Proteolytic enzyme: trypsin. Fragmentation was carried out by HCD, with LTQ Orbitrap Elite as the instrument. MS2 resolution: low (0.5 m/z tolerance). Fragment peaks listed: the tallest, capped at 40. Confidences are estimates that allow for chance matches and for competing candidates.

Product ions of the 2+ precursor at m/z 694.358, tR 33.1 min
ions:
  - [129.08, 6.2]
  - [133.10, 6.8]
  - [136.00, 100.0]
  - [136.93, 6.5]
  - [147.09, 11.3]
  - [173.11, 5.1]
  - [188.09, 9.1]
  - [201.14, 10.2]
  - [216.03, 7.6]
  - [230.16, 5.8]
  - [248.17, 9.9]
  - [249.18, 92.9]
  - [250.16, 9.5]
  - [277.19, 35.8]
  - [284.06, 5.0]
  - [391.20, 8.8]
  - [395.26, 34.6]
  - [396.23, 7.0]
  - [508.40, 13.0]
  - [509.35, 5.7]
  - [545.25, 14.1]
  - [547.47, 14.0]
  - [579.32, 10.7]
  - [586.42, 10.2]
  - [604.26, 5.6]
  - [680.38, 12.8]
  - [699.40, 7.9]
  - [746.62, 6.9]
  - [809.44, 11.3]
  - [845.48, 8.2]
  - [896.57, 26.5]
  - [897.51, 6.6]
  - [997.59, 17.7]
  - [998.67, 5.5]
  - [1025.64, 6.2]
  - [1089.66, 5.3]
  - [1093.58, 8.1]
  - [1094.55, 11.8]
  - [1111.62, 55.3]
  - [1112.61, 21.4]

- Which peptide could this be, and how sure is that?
  YLNTSETAIFTK
ID confidence: 99%

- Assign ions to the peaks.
  y1 = 147.09 | y2 = 248.17 | y3 = 395.26 | y4 = 508.40 | y6 = 680.38 | y8 = 896.57 | y9 = 997.59 | y10 = 1111.62 | b2 = 277.19 | b3 = 391.20 | y1-H2O = 129.08 | y2-H2O = 230.16 | y10-H2O = 1093.58 | y10-NH3 = 1094.55 | y10-H2O 2+ = 547.47 | a2 = 249.18 | b5 or y5 = 579.32 | y7 or b7 = 809.44 | y3 isotope = 396.23 | y4 isotope = 509.35 | y8 isotope = 897.51 | y9 isotope = 998.67 | y10 isotope = 1112.61